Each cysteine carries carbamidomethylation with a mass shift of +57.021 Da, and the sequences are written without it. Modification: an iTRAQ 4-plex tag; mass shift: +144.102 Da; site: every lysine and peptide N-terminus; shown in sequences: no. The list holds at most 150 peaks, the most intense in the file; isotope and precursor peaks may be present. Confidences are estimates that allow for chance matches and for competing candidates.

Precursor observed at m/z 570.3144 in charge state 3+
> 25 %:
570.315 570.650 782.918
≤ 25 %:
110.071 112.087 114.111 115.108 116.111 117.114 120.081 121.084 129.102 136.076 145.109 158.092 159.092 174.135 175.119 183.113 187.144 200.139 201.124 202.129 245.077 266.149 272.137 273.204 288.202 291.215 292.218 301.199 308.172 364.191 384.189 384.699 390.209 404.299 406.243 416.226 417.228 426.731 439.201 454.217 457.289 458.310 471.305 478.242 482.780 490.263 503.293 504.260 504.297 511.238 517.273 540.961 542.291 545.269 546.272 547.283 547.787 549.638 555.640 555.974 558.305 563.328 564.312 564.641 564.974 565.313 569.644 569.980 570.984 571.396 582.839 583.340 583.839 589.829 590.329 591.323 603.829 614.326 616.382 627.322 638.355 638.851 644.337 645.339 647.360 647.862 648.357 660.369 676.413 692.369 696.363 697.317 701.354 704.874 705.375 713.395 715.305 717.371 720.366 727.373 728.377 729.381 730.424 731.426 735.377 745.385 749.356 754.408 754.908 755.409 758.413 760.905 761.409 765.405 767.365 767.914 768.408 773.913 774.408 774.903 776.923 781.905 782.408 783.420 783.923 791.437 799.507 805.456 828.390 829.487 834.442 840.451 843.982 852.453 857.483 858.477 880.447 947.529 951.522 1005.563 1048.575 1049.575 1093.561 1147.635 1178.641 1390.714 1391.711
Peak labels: none
Best hit: unassigned

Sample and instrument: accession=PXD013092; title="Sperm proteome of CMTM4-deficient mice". The sample derives from Mus musculus. Experimental condition: material: sperm; itraq mix: Cmtm4 knockout and wild type. Digestion was done with trypsin. What were the spectra measured on? Q Exactive.